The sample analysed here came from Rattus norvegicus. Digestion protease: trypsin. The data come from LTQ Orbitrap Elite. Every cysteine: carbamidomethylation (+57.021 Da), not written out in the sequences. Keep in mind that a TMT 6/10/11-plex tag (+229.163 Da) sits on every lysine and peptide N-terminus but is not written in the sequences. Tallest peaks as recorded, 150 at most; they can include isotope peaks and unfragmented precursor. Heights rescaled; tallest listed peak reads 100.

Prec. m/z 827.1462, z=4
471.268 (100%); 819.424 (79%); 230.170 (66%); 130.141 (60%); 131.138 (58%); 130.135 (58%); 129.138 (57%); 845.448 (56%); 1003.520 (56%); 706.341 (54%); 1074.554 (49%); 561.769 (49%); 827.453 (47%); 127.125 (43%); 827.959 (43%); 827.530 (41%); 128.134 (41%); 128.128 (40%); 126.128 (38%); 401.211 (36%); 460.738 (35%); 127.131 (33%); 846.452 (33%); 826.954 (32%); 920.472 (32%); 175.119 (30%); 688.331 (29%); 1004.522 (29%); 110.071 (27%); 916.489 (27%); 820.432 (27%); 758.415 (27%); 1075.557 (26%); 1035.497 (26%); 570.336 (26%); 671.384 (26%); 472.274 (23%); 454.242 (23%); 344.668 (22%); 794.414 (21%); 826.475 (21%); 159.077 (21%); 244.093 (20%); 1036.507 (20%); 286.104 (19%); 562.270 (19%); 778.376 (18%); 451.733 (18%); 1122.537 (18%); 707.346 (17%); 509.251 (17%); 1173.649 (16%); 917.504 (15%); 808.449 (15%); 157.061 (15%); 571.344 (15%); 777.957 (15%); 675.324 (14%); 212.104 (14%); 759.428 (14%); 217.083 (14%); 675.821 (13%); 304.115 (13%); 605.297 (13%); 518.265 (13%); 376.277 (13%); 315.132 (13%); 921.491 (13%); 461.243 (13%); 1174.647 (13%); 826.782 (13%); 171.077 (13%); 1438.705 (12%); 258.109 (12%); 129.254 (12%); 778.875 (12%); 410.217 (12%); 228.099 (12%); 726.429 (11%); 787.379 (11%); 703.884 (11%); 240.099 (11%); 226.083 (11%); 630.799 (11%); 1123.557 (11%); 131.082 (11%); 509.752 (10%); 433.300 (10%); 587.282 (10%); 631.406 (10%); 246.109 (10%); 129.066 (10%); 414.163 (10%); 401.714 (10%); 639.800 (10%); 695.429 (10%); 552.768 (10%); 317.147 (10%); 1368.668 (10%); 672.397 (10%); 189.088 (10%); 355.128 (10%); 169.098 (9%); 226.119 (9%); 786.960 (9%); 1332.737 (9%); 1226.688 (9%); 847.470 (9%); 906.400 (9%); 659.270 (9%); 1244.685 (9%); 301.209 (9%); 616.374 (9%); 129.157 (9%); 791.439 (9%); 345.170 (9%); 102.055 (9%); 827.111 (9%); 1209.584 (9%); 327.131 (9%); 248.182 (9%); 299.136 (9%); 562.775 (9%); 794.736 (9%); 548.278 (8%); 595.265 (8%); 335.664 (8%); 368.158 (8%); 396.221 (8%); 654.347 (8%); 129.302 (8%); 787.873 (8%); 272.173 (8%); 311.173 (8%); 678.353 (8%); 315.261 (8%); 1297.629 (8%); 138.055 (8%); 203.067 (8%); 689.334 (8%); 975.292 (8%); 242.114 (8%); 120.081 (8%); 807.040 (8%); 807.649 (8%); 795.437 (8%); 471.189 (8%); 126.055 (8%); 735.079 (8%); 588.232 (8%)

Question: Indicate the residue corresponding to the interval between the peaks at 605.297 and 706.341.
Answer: Measured gap 101.044 versus residue mass 101.048: a match to threonine (T).

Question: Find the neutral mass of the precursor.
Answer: Mass (neutral) 3304.556 Da, computed as (m/z − 1.00728) × 4.

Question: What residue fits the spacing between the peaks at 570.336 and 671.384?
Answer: The difference is 101.048, which corresponds to threonine (T), residue mass 101.048.

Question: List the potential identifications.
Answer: AGCSTITDSSSAASTSSSSSAVASASSTVPAGAR
Posterior probability: 99%

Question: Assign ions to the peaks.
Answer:
126.128: reporter ion
127.125: reporter ion
127.131: reporter ion
128.128: reporter ion
128.134: reporter ion
129.066: AG internal
129.138: reporter ion
130.135: reporter ion
130.141: reporter ion
131.082: SA-CO internal
131.138: reporter ion
159.077: SA internal
169.098: PA internal
171.077: ST-H2O internal
175.119: y1
189.088: ST internal
203.067: DS internal
217.083: TD internal
226.119: PAG internal
228.099: SSA-H2O internal
230.170: cleaved tag
246.109: SSA internal
286.104: TDS-H2O internal
301.209: b1
304.115: TDS internal
317.147: SSAA internal
454.242: y5-NH3
471.268: y5
472.274: y5 13C
518.265: b3
570.336: y6
571.344: y6 13C
587.282: b4-H2O
605.297: b4
671.384: y7
688.331: b5-H2O
689.334: b5-H2O 13C
706.341: b5
707.346: b5 13C
758.415: y8
819.424: b6
820.432: b6 13C
845.448: y9
846.452: y9 13C
916.489: y10
920.472: b7
1003.520: y11
1004.522: y11 13C
1035.497: b8
1036.507: b8 13C
1074.554: y12
1075.557: y12 13C
1122.537: b9

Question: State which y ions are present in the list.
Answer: y1, y5, y6, y7, y8, y9, y10, y11 and y12.